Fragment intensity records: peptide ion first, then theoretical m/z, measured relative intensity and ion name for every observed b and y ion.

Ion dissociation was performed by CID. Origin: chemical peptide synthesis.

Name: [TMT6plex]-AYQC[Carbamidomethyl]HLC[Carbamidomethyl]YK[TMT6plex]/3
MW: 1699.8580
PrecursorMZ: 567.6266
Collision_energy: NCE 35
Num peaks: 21
270.173 2 y2++
301.207 2 b1
350.189 3 y3++
376.276 21 y1
406.731 3 y4++
445.213 52 b5++
464.271 5 b2
475.260 6 y5++
501.755 20 b6++
539.339 45 y2
555.275 2 y6++
581.770 14 b7++
592.329 16 b3
663.302 5 b8++
699.370 100 y3
700.836 37 y8++
752.360 43 b4
812.454 39 y4
889.419 15 b5
949.513 2 y5
1002.503 1 b6

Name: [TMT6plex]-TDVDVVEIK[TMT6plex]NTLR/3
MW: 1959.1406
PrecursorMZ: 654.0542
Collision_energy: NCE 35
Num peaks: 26
288.203 4 y2
331.218 6 b1
389.251 4 y3
430.779 6 y5++
446.245 59 b2
487.321 94 y6++
503.294 8 y4
545.313 16 b3
551.843 29 y7++
601.377 22 y8++
650.911 4 y9++
660.340 73 b4
708.425 8 y10++
729.434 39 b9++
757.959 100 y11++
759.409 53 b5
786.456 16 b10++
815.472 31 y12++
836.980 31 b11++
858.477 14 b6
860.552 8 y5
893.522 35 b12++
973.636 6 y6
987.520 25 b7
1100.604 4 b8
1102.678 8 y7

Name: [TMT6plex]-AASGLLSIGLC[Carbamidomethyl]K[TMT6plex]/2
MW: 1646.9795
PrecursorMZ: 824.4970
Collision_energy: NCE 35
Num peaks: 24
301.207 20 b1
372.244 11 b2
376.276 23 y1
459.276 11 b3
516.298 32 b4
536.306 32 y2
566.852 2 y8++
629.382 57 b5
649.390 18 y3
674.397 5 y11++
706.412 100 y4
742.466 73 b6
819.496 2 y5
829.498 14 b7
906.528 68 y6
942.582 11 b8
999.604 23 b9
1019.612 39 y7
1112.688 16 b10
1132.696 7 y8
1189.718 27 y9
1272.718 5 b11
1276.750 18 y10
1347.787 14 y11

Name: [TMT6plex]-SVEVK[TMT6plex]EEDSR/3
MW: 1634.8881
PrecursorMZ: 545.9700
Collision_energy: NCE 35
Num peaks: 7
175.119 1 y1
262.151 24 y2
501.323 2 b5++
565.845 3 b6++
630.366 4 b7++
687.879 100 b8++
731.396 3 b9++

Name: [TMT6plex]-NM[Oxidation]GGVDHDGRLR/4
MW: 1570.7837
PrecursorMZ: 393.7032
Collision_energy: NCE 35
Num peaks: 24
175.119 5 y1
251.166 95 y4++
251.809 10 y6+++
288.203 29 y2
290.151 15 y7+++
308.680 20 y5++
323.174 17 y8+++
342.181 15 y9+++
344.213 29 b1
361.188 15 y10+++
377.209 49 y6++
428.870 2 b10+++
434.723 100 y7++
466.565 2 b11+++
478.727 5 b7++
484.257 59 y8++
491.249 10 b2
501.326 5 y4
512.768 27 y9++
536.240 56 b8++
541.279 44 y10++
548.270 5 b3
605.291 24 b4
616.353 5 y5

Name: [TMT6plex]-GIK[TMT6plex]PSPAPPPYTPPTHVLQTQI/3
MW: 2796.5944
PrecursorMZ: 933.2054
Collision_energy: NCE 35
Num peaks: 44
287.192 1 b1
361.208 2 y3
379.270 4 b3++
400.276 1 b2
471.313 16 b5++
489.267 4 y4
519.839 2 b6++
555.358 67 b7++
567.319 3 y10++
602.351 6 y5
603.884 20 b8++
652.411 6 b9++
699.375 22 y12++
700.937 4 b10++
701.419 1 y6
747.901 3 y13++
757.534 7 b3
782.469 15 b11++
796.428 13 y14++
832.992 54 b12++
838.478 5 y7
844.954 60 y15++
880.473 6 y16++
881.519 2 b13++
941.618 5 b5
980.569 3 b15++
1021.041 2 y19++
1036.579 1 y9
1049.099 12 b16++
1098.633 36 b17++
1109.708 100 b7
1133.631 33 y10
1155.175 28 b18++
1199.670 1 y20++
1206.761 5 b8
1219.204 9 b19++
1234.679 6 y11
1269.728 4 b20++
1397.742 1 y12
1494.795 6 y13
1563.930 1 b11
1591.848 11 y14
1664.978 3 b12
1688.901 15 y15

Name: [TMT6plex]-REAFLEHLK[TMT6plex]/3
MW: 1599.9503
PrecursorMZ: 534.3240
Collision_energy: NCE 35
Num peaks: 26
258.161 2 b2++
293.679 2 b3++
313.713 32 y3++
367.213 12 b4++
376.276 90 y1
378.234 5 y4++
386.271 3 b1
423.755 19 b5++
434.776 4 y5++
488.277 93 b6++
489.360 100 y2
508.311 6 y6++
515.314 12 b2
543.829 5 y7++
556.806 94 b7++
586.351 2 b3
608.350 4 y8++
613.348 44 b8++
626.419 43 y3
733.419 6 b4
755.461 8 y4
846.503 9 b5
868.545 2 y5
975.546 24 b6
1086.651 1 y7
1112.605 2 b7

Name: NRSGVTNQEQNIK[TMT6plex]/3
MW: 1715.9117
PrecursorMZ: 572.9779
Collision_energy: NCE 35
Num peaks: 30
257.640 2 b5++
271.151 5 b2
302.205 2 y3++
358.183 3 b3
365.186 2 b7++
366.234 5 y4++
376.276 100 y1
415.205 2 b4
429.215 8 b8++
430.756 3 y5++
489.360 28 y2
493.736 25 b9++
494.785 9 y6++
514.273 17 b5
551.806 16 y7++
557.765 30 b10++
602.330 11 y8++
603.403 34 y3
614.787 19 b11++
615.321 25 b6
671.329 92 b12++
680.375 2 y10++
723.891 8 y11++
729.364 9 b7
731.461 16 y4
857.422 8 b8
860.504 4 y5
986.465 9 b9
988.562 2 y6
1114.524 2 b10

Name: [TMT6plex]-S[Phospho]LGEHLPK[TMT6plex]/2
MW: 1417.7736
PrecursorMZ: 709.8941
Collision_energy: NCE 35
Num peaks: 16
376.276 11 y1
397.169 5 b1
455.271 4 y6++
473.328 100 y2
510.253 1 b2
522.260 1 b7++
567.274 3 b3
586.413 15 y3
696.317 12 b4
723.471 19 y4
833.376 10 b5
852.514 4 y5
909.536 10 y6
946.460 36 b6
1022.620 11 y7
1043.512 1 b7

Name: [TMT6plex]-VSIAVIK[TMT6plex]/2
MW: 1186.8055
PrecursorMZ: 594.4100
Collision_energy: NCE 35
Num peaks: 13
329.239 43 b1
330.236 5 y4++
376.276 54 y1
416.271 40 b2
489.360 55 y2
529.355 48 b3
588.428 29 y3
600.392 33 b4
659.465 76 y4
699.460 55 b5
772.549 28 y5
812.544 31 b6
859.581 100 y6

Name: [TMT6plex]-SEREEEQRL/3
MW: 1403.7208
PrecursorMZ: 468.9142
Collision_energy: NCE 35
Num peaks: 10
301.677 13 b3++
366.198 7 b4++
416.262 53 y3
430.719 33 b5++
446.245 20 b2
480.249 13 y7++
495.241 100 b6++
545.304 20 y4
559.270 20 b7++
674.347 7 y5

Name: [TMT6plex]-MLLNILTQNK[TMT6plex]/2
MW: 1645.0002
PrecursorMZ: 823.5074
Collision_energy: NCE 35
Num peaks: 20
361.211 34 b1
376.276 21 y1
473.300 9 y6++
474.295 50 b2
490.319 22 y2
586.864 3 y8++
587.379 44 b3
618.377 23 y3
643.406 2 y9++
701.422 100 b4
719.425 68 y4
832.509 61 y5
927.590 45 b6
945.593 39 y6
1028.638 17 b7
1059.636 59 y7
1156.696 12 b8
1172.720 37 y8
1270.739 13 b9
1285.804 26 y9

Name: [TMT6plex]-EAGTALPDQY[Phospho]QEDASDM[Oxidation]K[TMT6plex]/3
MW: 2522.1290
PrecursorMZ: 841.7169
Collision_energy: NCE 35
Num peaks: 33
359.213 3 b1
376.276 15 y1
398.707 2 y5++
430.250 2 b2
456.221 2 y6++
487.271 2 b3
520.742 3 y7++
523.311 7 y2
584.771 7 y8++
588.319 4 b4
638.338 17 y3
659.356 14 b5
706.286 6 y9++
725.370 30 y4
770.315 9 y10++
772.440 100 b6
796.407 18 y5
827.829 11 y11++
869.493 2 b7
876.355 86 y12++
911.434 13 y6
932.897 5 y13++
968.416 3 y14++
984.520 5 b8
1018.940 1 y15++
1040.477 8 y7
1047.450 3 y16++
1082.969 3 y17++
1112.578 7 b9
1168.535 4 y8
1355.608 5 b10
1483.667 1 b11
1727.736 1 b13

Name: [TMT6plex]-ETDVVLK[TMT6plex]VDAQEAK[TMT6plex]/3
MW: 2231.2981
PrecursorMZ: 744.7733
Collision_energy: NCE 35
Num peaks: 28
352.711 1 y4++
359.213 6 b1
376.276 10 y1
447.313 13 y2
460.260 9 b2
575.287 31 b3
576.355 14 y3
622.387 17 b7++
671.921 17 b8++
674.356 17 b4
704.414 12 y4
729.434 100 b9++
730.448 32 y9++
764.953 9 b10++
773.424 12 b5
775.451 53 y5
779.982 5 y10++
828.982 11 b11++
829.516 48 y11++
886.508 9 b6
890.478 13 y6
893.504 21 b12++
929.022 9 b13++
937.554 18 y13++
989.547 9 y7
1243.766 1 b7
1346.804 1 y8
1457.862 2 b9